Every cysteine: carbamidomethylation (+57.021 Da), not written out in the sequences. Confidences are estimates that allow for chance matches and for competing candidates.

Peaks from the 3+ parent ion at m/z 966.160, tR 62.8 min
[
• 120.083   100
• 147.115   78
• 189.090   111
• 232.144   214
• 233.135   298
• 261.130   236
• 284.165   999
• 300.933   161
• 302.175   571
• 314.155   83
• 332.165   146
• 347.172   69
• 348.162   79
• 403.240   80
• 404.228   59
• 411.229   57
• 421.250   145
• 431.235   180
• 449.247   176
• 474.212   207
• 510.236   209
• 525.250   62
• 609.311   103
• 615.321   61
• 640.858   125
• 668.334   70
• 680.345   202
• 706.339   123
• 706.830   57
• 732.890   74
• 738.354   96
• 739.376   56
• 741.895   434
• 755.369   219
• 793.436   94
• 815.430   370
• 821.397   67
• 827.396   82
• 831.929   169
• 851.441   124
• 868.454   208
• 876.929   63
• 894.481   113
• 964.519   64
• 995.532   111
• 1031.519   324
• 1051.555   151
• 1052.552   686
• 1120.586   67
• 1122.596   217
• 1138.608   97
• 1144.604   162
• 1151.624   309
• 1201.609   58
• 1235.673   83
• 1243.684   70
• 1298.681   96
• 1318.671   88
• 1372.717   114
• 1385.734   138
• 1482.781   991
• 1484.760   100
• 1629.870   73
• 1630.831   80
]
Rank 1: M[Oxidation]LSFSTNEIDKEIEVLYLSEQTYK - near certain, 99%
Calculated mass: 2895.4100 Da | Intensity explained: 32% | Bonds covered: 13 of 23 | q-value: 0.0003 | Source protein: Uncharacterized protein (CNY62_02905, A0A291BW23) | Organism: Brochothrix thermosphacta | Order not fixed by the main ion series: M1-L2, S5-E12, E20-Q21, T22-Y23
Peak labels:
mz,ion
120.083,F immonium
147.115,y1
233.135,a2
261.130,b2
284.165,b3-CH4SO
348.162,b3
411.229,y3
431.235,b4-CH4SO
668.334,y5
706.339,b12(2+)
755.369,y6
827.396,b14(2+)
868.454,y7
876.929,b15(2+)
1031.519,y8
1144.604,y9
1201.609,y20(2+)
1243.684,y10
1318.671,y22(2+)
1372.717,y11
Another precursor seems to contribute: STIFPSFVGTTIAVYDGR, charge 2, m/z 966.01; its peaks: b2 189.090, y2 232.144, b3 302.175, y3 347.172, b4 449.247, y4 510.236, y5 609.311, y6 680.345, y7 793.436, y8 894.481, y9 995.532, y10 1052.552, y11 1151.624, y14 1482.781

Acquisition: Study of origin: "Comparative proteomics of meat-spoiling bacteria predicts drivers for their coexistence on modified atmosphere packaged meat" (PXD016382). Experimental condition: material: bacterial cells; medium: meat simulation medium; time: exponential growth phase. Digestion: trypsin. Fragmentation by HCD; spectra measured on Q Exactive HF-X.